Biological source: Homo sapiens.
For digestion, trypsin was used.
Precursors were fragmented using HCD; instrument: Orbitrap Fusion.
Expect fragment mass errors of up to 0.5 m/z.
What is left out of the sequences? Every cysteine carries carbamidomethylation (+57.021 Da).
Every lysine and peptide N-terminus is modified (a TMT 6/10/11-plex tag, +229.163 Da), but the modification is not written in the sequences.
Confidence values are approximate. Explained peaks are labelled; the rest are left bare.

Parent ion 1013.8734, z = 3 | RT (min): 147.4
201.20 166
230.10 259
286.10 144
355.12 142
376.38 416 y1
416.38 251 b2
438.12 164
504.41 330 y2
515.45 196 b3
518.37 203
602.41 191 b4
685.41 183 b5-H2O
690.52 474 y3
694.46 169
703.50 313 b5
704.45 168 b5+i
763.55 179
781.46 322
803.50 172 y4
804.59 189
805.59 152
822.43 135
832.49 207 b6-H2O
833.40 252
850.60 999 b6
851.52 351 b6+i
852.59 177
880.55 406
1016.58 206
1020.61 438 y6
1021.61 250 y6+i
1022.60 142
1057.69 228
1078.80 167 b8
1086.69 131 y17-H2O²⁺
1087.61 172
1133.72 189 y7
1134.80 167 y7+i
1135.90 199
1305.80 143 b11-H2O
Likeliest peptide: SVVSTFPMGSTVLDQQLGCLWQK (confidence 99%)
PTMs: only the fixed ones
Intensity explained: 59%
Bond coverage: 12 of 22
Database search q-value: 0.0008
Protein: WD repeat-containing protein 1 (WDR1, O75083)
Position in protein: 267-289
Taxon: Homo sapiens
Precursor neutral mass: 3038.598 Da